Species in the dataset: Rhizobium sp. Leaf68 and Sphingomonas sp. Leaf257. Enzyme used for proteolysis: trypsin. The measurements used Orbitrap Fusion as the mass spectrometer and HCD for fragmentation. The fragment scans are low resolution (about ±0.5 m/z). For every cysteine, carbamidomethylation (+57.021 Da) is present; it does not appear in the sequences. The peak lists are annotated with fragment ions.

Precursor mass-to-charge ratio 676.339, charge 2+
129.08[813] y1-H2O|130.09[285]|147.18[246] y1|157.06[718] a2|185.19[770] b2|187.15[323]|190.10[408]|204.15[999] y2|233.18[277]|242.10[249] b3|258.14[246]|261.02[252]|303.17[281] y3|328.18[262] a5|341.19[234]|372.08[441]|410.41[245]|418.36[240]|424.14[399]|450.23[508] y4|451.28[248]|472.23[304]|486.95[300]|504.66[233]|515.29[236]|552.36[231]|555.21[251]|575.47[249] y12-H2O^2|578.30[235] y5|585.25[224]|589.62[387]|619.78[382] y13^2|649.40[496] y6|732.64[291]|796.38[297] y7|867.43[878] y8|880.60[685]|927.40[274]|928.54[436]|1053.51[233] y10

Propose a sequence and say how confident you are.
1. IAGGGEAM[+15.9949]AQFVGK, probability 99%

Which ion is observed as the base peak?
The identity of the m/z 204.15 peak is y2: the last 2 residues (GK), charge 1+.

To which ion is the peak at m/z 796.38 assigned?
That peak, m/z 796.38, is y7: the last 7 residues (MAQFVGK), charge 1+.